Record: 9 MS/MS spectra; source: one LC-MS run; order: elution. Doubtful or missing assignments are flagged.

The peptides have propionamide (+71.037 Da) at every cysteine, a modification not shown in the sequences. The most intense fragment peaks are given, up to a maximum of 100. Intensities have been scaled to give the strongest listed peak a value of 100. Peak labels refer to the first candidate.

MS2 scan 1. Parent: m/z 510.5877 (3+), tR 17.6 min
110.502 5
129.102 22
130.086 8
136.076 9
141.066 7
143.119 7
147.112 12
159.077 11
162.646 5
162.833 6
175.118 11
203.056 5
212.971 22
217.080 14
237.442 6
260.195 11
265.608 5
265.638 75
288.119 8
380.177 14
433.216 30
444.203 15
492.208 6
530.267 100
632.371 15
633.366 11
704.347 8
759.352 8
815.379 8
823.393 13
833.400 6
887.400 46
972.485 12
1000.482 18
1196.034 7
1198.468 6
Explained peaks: 175.118: y1 +R | 433.216: y5 | 530.267: y6 +P | 265.638: y6²⁺ | 759.352: b6 | 380.177: b6²⁺ | 887.400: b8 +AG | 444.203: b8²⁺ | 1000.482: b9 +L | 972.485: a9
Candidate: M(ox)TRPEQAGLPGGGSR (90%)
Molecular formula: C61H104N22O22S; Mass error: -0.2 ppm; Explained intensity: 58%

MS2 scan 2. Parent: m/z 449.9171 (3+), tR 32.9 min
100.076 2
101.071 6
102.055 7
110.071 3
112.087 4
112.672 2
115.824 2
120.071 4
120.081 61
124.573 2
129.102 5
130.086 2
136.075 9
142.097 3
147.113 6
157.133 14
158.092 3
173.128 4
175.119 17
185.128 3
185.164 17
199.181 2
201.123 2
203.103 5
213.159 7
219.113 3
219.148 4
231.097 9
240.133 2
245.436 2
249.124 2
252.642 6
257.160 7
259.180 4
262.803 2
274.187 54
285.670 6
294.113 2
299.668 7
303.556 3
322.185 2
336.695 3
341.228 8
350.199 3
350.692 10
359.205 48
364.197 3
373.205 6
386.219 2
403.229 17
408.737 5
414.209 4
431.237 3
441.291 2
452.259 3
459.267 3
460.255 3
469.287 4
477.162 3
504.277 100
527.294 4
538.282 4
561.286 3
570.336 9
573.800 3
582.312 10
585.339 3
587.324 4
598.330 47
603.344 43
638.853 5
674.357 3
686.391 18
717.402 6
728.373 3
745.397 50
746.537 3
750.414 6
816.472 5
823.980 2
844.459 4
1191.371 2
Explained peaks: 175.119: y1 +R | 274.187: y2 +V | 403.229: y3 +E | 504.277: y4 +T | 252.642: y4²⁺ | 603.344: y5 +V | 750.414: y6 +F | 582.312: y9²⁺ +RQE | 638.853: y10²⁺ +L | 185.128: b2 +AL | 341.228: b3 +R | 469.287: b4 +Q | 598.330: b5 +E | 299.668: b5²⁺ | 745.397: b6 +F | 373.205: b6²⁺ | 844.459: b7 +V | 158.092: y1-NH3 | 257.160: y2-NH3 | 585.339: y5-H2O | 573.800: y9-NH3²⁺ | 452.259: b4-NH3 | 728.373: b6-NH3 | 364.197: b6-H2O²⁺ | 157.133: a2 | 441.291: a4 | 570.336: a5 | 717.402: a6 | 816.472: a7 | 173.128: internal VT-CO | 201.123: internal VT | 203.103: internal TE-CO | 231.097: internal TE | 414.209: internal RQE | 527.294: internal LRQE | 101.071: Imm-Q | 102.055: Imm-E | 112.087: Imm-R-NH3 | 120.081: Imm-F
Candidate: ALRQEFVTEVR (99%)
Molecular formula: C59H98N18O18; Mass error: -0.9 ppm; Explained intensity: 71%

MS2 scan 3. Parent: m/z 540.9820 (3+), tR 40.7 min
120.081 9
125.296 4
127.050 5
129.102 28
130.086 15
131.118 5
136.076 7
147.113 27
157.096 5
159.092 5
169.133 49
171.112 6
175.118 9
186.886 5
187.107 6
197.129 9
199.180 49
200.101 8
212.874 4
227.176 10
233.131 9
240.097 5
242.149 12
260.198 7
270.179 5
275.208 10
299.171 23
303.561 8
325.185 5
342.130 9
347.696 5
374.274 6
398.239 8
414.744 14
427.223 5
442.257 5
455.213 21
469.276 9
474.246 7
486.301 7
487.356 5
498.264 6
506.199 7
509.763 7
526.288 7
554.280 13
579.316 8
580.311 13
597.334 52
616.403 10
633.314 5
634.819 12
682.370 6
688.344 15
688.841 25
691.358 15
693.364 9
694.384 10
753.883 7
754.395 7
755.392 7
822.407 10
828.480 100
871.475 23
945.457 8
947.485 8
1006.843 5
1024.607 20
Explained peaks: 147.113: y1 +K | 275.208: y2 +K | 374.274: y3 +V | 487.356: y4 +I | 616.403: y5 +E | 828.480: y7 +PD | 414.744: y7²⁺ | 1024.607: y9 +PV | 157.096: b2 +VG | 270.179: b3 +L | 398.239: b4 +Q | 469.276: b5 +A | 597.334: b6 +Q | 694.384: b7 +P | 130.086: y1-NH3 | 579.316: b6-H2O | 580.311: b6-NH3 | 129.102: a2 | 299.171: internal GLQ | 325.185: internal QPV | 342.130: internal PDE | 455.213: internal PDEI | 554.280: internal PDEIV
Candidate: VGLQAQPVPDEIVKK (99%)
Molecular formula: C73H125N19O22; Mass error: -0.3 ppm; Explained intensity: 48%

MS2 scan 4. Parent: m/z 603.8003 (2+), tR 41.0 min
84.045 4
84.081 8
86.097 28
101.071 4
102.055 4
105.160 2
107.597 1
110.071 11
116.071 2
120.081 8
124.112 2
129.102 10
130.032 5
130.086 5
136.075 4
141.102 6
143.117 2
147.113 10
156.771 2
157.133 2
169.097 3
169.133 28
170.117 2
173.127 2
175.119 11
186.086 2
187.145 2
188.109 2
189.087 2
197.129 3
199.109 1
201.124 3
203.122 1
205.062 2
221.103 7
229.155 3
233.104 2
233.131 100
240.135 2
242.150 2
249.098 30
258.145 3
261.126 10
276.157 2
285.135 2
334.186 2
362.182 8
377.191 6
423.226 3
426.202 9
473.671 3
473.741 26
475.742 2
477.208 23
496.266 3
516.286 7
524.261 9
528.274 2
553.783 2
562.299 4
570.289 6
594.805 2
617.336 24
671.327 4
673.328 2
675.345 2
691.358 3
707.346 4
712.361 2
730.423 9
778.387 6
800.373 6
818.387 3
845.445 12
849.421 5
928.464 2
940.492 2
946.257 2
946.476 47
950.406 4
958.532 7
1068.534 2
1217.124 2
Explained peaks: 147.113: y1 +K | 276.157: y2 +E | 423.226: y3 +F | 570.289: y4 +F | 707.346: y5 +H | 778.387: y6 +A | 849.421: y7 +A | 946.476: y8 +P | 473.741: y8²⁺ | 261.126: b2 +M(ox)I | 129.102: y1-H2O | 130.086: y1-NH3 | 258.145: y2-H2O | 928.464: y8-H2O | 197.129: b2-CH4SO | 233.131: a2 | 594.805: p-H2O²⁺ | 141.102: internal PA-CO | 169.097: internal PA | 240.135: internal PAA | 285.135: internal HF | 377.191: internal PAAH | 524.261: internal PAAHF | 671.327: internal PAAHFF | 84.045: Imm-E-H2O | 84.081: Imm-K-NH3 | 86.097: Imm-L/I | 102.055: Imm-E | 110.071: Imm-H | 120.081: Imm-F
Candidate: M(ox)IPAAHFFEK (99%)
Molecular formula: C57H83N13O14S; Mass error: -3.5 ppm; Explained intensity: 55%

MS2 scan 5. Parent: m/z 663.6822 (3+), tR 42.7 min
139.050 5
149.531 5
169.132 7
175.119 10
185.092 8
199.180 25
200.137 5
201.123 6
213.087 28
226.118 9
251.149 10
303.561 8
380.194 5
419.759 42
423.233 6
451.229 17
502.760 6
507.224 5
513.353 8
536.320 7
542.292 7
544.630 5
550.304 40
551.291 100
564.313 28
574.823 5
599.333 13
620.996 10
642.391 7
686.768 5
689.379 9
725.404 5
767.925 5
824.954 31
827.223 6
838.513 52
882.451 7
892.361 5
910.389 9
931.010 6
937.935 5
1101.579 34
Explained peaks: 175.119: y1 +R | 513.353: y4 +KLP | 642.391: y5 +E | 838.513: y7 +PV | 419.759: y7²⁺ | 824.954: y15²⁺ | 620.996: y17³⁺ +PD | 226.118: b3 +GAP | 910.389: b9
Candidate: GAPDPQTQDAGIPVEKLPR (90%)
Molecular formula: C86H141N25O29; Mass error: -4.0 ppm; Explained intensity: 29%

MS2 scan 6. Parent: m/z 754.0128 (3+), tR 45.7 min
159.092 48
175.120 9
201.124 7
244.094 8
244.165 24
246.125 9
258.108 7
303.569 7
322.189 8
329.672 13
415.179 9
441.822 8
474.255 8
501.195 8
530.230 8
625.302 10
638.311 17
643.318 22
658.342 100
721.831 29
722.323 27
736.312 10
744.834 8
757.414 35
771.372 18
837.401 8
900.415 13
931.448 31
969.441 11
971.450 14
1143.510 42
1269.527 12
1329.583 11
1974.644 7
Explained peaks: 244.165: y2 +PK | 474.255: y4 +TE | 658.342: y6 +PS | 329.672: y6²⁺ | 757.414: y7 +V | 931.448: y8 +C | 530.230: b4 | 643.318: b5 +I | 771.372: b6 +Q | 900.415: b7 +E | 971.450: b8 +A | 1143.510: b10 +GD | 1329.583: b11 +W | 625.302: b5-H2O | 244.094: internal AGD | 258.108: internal QE | 415.179: internal PSTE | 159.092: Imm-W
Candidate: HYQTIQEAGDWCVPSTEPK (99%)
Molecular formula: C99H146N26O33S; Mass error: -4.4 ppm; Explained intensity: 69%

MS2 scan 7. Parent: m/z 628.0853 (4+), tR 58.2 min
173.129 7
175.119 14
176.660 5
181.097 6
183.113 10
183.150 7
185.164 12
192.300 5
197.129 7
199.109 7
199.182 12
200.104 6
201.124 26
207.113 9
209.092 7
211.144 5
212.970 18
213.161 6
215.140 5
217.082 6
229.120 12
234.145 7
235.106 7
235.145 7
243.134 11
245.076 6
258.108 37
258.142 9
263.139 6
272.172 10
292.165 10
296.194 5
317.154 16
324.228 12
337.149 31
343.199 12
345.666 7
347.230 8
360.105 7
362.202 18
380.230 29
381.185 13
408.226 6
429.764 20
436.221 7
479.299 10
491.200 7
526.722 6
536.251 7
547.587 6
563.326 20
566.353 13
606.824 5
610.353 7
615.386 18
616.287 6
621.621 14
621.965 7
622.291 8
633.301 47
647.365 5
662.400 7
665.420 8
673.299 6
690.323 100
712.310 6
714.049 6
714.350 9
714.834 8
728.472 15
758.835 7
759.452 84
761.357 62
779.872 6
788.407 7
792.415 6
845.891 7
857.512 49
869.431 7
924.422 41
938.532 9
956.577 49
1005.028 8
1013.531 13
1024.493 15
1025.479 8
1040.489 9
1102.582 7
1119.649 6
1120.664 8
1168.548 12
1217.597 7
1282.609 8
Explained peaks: 175.119: y1 +R | 272.172: y2 +P | 563.326: y4 +YK | 662.400: y5 +V | 759.452: y6 +P | 380.230: y6²⁺ | 429.764: y7²⁺ +V | 1102.582: y9 +ED | 1013.531: y17²⁺ | 258.108: b3 +AAD | 360.105: internal DED
Candidate: AADIIQGRPALWDEDVPVYKPR (90%)
Molecular formula: C114H177N31O33; Mass error: -0.2 ppm; Explained intensity: 19%
Probably mixed in: KYPLLLEVYAGPCSQK/3 at m/z 627.34, with 292.165: b2 | 362.202: y3 | 536.251: y4 | 615.386: b5 | 633.301: y5 | 690.323: y6 | 728.472: b6 | 761.357: y7 | 857.512: b7 | 924.422: y8 | 956.577: b8 | 1119.649: b9

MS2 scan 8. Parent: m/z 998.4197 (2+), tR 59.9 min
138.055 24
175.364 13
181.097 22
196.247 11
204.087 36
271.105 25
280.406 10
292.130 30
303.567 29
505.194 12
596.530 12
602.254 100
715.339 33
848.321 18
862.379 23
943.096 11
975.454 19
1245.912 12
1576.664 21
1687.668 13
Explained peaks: 271.105: y2 +HD | 602.254: y5 +PSF | 715.339: y6 +L | 862.379: y7 +M(ox) | 975.454: y8 +I | 1576.664: y14 | 292.130: b2 +YQ | 505.194: internal DEIM(ox)
Candidate: YQQGGNEDEIM(ox)LPSFHD (90%)
Molecular formula: C85H122N22O32S; Mass error: -3.4 ppm; Explained intensity: 56%

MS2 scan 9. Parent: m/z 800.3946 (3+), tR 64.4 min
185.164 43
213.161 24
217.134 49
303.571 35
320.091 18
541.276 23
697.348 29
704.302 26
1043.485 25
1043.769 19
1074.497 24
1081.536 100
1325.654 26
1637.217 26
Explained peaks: 697.348: y7 | 1081.536: y10 +PCL | 541.276: y10²⁺ | 1325.654: y12 +PF | 1043.485: y20²⁺ | 213.161: b2 +IV | 1074.497: b11 | 185.164: a2 | 320.091: internal GDM(ox)
Candidate: IVTVSSPAGDM(ox)PFPCLAAYGTSK (60%) / something else (40%)

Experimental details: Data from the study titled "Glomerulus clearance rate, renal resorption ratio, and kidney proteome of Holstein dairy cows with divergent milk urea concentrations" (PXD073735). Sample species: Bos taurus. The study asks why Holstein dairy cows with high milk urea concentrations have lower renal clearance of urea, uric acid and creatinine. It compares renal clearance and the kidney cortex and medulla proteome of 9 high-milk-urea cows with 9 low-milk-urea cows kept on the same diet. Sample conditions: strain: German Holstein; material: kidney cortex and medulla; medium: total mixed ration, 15% crude protein. The sample was digested using trypsin. The spectra were recorded on Q Exactive HF.